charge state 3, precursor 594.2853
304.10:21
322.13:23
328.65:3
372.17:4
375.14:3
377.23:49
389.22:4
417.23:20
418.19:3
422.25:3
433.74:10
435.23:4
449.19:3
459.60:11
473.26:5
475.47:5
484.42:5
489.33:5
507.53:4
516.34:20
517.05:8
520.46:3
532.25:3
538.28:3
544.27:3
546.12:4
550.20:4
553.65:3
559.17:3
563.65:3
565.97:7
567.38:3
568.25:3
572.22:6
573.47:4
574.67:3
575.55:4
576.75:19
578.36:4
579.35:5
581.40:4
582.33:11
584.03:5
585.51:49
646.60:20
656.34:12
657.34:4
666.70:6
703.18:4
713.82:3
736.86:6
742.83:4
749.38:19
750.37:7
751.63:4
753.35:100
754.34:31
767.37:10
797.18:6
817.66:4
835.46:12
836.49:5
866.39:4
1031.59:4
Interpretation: RYEYHPVC[Carbamidomethyl]ADLQTK via the M+1 peak
ID confidence: 60%
Precursor neutral mass: 1779.834 Da (M+1 peak)
Labelled peaks: 449.19 -> b3 | 473.26 -> b7 2+ | 489.33 -> y4 | 516.34 -> y9 2+ | 646.60 -> b10 2+ | 749.38 -> b5 | 750.37 -> b5 13C | 835.46 -> y7 | 836.49 -> y7 13C | 1031.59 -> y9

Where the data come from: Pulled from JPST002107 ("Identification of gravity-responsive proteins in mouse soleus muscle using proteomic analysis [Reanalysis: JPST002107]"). The sample originates from Mus musculus. Protein cleavage by trypsin. Instrument: LTQ Orbitrap Elite; fragmentation: CID. Low-resolution MS/MS; allow 0.5 m/z on fragment masses.